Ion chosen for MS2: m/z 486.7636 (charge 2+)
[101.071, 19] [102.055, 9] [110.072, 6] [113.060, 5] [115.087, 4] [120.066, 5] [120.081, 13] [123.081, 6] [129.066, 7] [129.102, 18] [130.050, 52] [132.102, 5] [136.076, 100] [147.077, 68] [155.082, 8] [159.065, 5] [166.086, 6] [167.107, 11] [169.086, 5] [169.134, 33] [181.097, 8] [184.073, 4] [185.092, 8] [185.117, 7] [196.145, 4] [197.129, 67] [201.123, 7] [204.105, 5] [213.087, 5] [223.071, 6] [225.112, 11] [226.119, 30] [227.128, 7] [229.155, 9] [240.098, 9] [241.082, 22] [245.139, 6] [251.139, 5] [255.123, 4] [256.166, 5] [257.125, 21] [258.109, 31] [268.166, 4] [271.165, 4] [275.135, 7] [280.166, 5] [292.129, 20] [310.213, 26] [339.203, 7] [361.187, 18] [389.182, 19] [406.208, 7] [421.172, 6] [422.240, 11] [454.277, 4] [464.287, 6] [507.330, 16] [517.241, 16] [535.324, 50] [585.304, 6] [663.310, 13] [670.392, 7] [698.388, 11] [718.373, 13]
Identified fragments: 147.077 y1+ +Q | 275.135 y2+ +Q | 663.310 y6+ | 197.129 b2+ +PV | 310.213 b3+ +L | 464.287 b5+ +PG | 535.324 b6+ +A | 698.388 b7+ +Y | 129.066 y1-H2O+ | 130.050 y1-NH3+ | 257.125 y2-H2O+ | 258.109 y2-NH3+ | 421.172 y3-NH3+ | 169.134 a2+ | 507.330 a6+ | 670.392 a7+ | 155.082 internal-PG | 226.119 internal-PGA | 268.166 internal-LPG | 292.129 internal-YQ | 339.203 internal-LPGA | 389.182 internal-PGAY | 517.241 internal-PGAYQ | 101.071 Imm-Q | 136.076 Imm-Y
Rank 1: PVLPGAYQQ
Confidence in the match: high
Other contenders: nothing close
Modified residues: none | Molecular formula: C45H69N11O13 | Calculated monoisotopic mass: 971.5076 Da | Precursor mass error: +5.2 ppm | Intensity explained: 68% | Cleavages seen: 6 of 8 | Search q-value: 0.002 | Taxon: Mus musculus

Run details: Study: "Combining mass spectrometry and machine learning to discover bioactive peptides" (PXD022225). The sample is from Mus musculus. Sample details: material: brain; strain: C57BL/KS; genotype: Lepr db/+; health: lean control; time: age 15 weeks. No protease digestion was performed before the peptides were measured. Dissociation method: HCD.